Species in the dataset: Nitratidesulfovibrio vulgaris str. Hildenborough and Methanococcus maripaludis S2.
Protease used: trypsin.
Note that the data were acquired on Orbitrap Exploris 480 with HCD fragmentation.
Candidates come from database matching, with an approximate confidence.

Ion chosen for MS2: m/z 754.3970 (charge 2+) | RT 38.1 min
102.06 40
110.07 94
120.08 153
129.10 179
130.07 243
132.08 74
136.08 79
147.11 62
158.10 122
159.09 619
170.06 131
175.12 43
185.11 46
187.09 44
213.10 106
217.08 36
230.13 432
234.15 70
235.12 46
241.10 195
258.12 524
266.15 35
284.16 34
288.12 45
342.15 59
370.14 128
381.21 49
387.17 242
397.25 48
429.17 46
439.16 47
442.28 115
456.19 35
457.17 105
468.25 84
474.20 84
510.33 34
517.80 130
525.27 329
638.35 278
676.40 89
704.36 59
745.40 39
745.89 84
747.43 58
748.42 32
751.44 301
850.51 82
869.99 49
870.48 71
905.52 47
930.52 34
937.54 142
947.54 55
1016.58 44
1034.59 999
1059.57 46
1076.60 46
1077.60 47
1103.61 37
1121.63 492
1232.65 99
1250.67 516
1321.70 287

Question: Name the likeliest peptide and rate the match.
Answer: WAESPSVLLGSFSK
How sure: near certain, 99%

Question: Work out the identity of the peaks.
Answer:
1034.59,y10+
159.09,immonium W
258.12,b2+
1250.67,y12+
1121.63,y11+
230.13,a2+
525.27,y5+
751.44,y7+
1321.70,y13+
638.35,y6+
387.17,b3+
129.10,y1-H2O+
120.08,immonium F
937.54,y9+
517.80,y10++
1232.65,y12-H2O+
745.89,p-NH3++
474.20,b4+
468.25,y4+
850.51,y8+
234.15,y2+
147.11,y1+
381.21,y3+
397.25,PSVL internal
288.12,AES internal
1016.58,y10-H2O+
102.06,immonium E
1103.61,y11-H2O+
217.08,ES internal
456.19,b4-H2O+
266.15,PSV-H2O internal
284.16,PSV internal
510.33,PSVLL internal